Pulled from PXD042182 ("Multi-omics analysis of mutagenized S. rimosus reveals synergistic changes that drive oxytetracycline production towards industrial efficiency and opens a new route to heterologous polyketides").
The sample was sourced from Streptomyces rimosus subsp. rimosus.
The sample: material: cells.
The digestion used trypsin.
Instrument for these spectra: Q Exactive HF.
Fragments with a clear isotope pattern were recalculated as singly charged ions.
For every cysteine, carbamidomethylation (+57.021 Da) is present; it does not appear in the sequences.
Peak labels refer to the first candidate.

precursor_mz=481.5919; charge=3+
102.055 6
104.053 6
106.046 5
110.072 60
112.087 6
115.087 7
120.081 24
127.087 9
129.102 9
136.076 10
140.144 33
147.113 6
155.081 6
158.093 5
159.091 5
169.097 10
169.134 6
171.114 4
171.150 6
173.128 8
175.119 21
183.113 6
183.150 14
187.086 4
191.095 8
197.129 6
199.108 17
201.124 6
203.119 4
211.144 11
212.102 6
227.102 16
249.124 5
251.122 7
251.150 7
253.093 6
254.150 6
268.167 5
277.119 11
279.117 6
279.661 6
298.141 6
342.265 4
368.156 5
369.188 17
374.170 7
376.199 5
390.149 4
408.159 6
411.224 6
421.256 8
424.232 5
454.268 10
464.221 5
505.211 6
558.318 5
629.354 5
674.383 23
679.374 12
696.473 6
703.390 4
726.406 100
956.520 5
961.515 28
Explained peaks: 175.119 -> y1, 421.256 -> y3, 558.318 -> y4, 279.661 -> y4^2, 629.354 -> y5, 726.406 -> y6, 956.520 -> y8, 211.144 -> b2, 158.093 -> y1-NH3, 183.150 -> a2, 268.167 -> int(VPA), 374.170 -> int(PEF), 390.149 -> int(EFM-H2O), 408.159 -> int(EFM), 505.211 -> int(PEFM), 102.055 -> E immonium, 104.053 -> M immonium, 110.072 -> H immonium, 112.087 -> R-NH3 immonium, 120.081 -> F immonium
Candidate sequences:
1) LPEFMVPAHFVR, 0.99
Modifications: none
Molecular formula: C69H103N17O15S
Theoretical neutral mass: 1441.7540 Da
Bonds covered: 7 of 11
Measured neutral mass: 1441.754 Da